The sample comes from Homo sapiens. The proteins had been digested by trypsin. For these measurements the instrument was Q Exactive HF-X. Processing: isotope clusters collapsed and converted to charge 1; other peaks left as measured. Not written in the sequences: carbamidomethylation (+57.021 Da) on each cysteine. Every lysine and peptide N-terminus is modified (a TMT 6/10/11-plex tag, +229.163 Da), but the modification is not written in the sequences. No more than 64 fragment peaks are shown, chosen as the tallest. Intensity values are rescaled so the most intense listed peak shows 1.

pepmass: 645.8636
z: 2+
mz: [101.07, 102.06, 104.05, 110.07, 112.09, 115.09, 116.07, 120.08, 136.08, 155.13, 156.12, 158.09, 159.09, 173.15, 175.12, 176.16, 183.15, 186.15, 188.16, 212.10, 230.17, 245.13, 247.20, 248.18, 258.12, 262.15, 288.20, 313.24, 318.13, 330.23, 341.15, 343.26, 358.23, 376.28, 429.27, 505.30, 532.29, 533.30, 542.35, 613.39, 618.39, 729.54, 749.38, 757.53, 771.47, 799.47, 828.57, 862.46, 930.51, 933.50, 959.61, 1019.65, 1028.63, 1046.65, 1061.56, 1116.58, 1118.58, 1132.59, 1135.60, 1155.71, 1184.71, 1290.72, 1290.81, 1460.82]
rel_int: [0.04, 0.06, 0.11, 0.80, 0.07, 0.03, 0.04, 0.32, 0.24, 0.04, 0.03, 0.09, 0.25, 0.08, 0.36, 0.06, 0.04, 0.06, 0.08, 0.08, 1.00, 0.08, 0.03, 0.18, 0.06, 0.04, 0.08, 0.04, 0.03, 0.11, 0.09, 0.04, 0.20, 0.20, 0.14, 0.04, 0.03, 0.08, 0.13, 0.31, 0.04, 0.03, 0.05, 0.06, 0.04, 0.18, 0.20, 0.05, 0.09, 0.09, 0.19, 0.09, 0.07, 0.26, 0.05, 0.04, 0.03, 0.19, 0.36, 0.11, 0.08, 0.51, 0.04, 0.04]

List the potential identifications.
  QALAWMVSR - high

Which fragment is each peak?
230.17 → intact tag
1290.72 → p
175.12 → y1
613.39 → b4
159.09 → imm W
358.23 → b1
799.47 → b5
429.27 → b2
542.35 → b3
104.05 → imm M
330.23 → a1
933.50 → y8
930.51 → b6
158.09 → y1-NH3
245.13 → y2-NH3
112.09 → imm R-NH3
749.38 → y6
862.46 → y7
771.47 → a5
262.15 → y2
101.07 → imm Q

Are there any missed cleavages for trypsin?
No site was missed.

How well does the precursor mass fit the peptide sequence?
The calculated m/z equals 645.8631; accordingly, the error equals +0.7 ppm.

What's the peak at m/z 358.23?
m/z 358.23 is labelled b1, which refers to the first residue (Q), charge 1+.

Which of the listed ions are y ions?
y1, y2, y6, y7 and y8.